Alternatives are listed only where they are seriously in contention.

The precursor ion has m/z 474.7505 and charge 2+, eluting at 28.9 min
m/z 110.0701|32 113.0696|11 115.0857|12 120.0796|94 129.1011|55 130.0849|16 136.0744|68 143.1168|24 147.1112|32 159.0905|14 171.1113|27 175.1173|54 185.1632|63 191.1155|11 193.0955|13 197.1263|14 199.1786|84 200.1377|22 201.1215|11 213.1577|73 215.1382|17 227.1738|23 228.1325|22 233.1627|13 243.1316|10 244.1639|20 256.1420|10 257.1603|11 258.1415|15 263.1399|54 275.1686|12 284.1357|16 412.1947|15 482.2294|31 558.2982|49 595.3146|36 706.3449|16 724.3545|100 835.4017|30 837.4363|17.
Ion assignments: y1 +K (147.1112), y2 +Q (275.1686), y4 +PW (558.2982), y7 +GGY (835.4017), b2 +LG (171.1113), b3 +G (228.1325), y1-H2O (129.1011), y1-NH3 (130.0849), y2-H2O (257.1603), y2-NH3 (258.1415), a2 (143.1168), a3 (200.1377), internal PWQ (412.1947), Y immonium (136.0744), W immonium (159.0905)
Best candidate: LGGYPWQK, almost certain
Formula: C46H65N11O11 | Calculated monoisotopic mass: 947.4865 Da | Intensity explained: 33% | Cleavages seen: 6 of 7 | Order not fixed by the main ion series: P5-W6

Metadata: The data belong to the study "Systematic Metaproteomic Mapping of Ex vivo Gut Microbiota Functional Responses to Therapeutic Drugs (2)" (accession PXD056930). Experimental condition: organism: human gut metagenome; material: feces (ex vivo cultured gut microbiota). The proteins had been digested by trypsin. Instrument: Orbitrap Exploris 480; fragmentation: HCD.